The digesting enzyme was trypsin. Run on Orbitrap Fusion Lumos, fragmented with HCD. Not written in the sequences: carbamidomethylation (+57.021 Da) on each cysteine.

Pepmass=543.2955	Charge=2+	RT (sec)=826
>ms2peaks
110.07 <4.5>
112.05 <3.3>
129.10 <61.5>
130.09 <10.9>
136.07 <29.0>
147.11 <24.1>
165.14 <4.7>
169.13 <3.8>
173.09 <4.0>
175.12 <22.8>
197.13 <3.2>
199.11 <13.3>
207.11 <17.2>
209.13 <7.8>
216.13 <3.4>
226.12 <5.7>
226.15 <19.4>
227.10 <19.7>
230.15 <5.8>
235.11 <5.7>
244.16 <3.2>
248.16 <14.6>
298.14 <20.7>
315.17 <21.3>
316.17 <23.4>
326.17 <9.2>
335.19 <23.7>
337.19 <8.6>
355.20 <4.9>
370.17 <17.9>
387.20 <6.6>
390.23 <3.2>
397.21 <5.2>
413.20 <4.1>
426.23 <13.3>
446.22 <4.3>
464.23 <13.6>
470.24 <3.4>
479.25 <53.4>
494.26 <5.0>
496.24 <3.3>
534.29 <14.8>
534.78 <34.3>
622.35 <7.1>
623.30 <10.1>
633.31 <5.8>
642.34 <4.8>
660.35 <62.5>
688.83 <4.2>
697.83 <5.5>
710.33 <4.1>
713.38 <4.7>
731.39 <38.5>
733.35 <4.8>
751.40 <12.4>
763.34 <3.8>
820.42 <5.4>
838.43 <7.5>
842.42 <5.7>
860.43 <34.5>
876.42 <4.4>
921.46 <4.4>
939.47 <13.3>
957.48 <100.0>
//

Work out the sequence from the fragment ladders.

Precursor (2+) at m/z 543.2955: neutral mass 1084.576 Da.

The y ladder begins at 19.018 (water plus a proton) and is read from the C-terminus:
y1 147.11: +128.09 = K
y2 248.16: +101.05 = T
y3 335.19: +87.03 = S
y4 464.23: +129.04 = E
y6 660.35: +196.12 = a gap (could be P + V, in either order)
y7 731.39: +71.04 = A
y8 860.43: +129.04 = E
y9 957.48: +97.05 = P
Subtracting the last y ion from MH+: 128.10 = K

The b ions, taken from the N-terminus, build up from a proton (1.007):
b2 226.15: +225.14 = a gap (could be K + P, in either order)
b3 355.20: +129.05 = E
b4 426.23: +71.03 = A
b6 622.35: +196.12 = a gap (could be P + V, in either order)
b7 751.40: +129.05 = E
b8 838.43: +87.03 = S
b9 939.47: +101.04 = T
How far from the last b ion to MH+ minus water? 128.10 = K

That gives KPEA<gap 196.12>ESTK; these steps do not settle the rest.

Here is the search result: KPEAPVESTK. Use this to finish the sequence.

196.12: PV, 196.121 by calculation
Its calculated mass is 1084.576 Da, and the precursor gives 1084.576.

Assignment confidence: near certain, 99%
Peak annotations: {"957.48": "y9", "660.35": "y6", "129.10": "y1-18", "479.25": "y9^2", "731.39": "y7", "860.43": "y8", "534.78": "precursor-17^2", "147.11": "y1", "335.19": "y3", "298.14": "int. PEA", "227.10": "int. PE", "226.15": "b2", "534.29": "precursor-18^2", "248.16": "y2", "464.23": "y4", "426.23": "b4", "199.11": "int. PE-28", "939.47": "b9", "751.40": "b7", "130.09": "y1-17", "623.30": "int. PEAPVE", "326.17": "int. PVE", "337.19": "b3-18", "209.13": "b2-17", "838.43": "b8", "622.35": "b6", "230.15": "y2-18", "842.42": "y8-18", "820.42": "b8-18", "397.21": "int. EAPV", "494.26": "int. PEAPV", "355.20": "b3", "642.34": "y6-18", "713.38": "y7-18", "921.46": "b9-18", "446.22": "y4-18", "413.20": "int. PVES", "169.13": "int. PV-28", "470.24": "b9^2", "197.13": "int. PV"}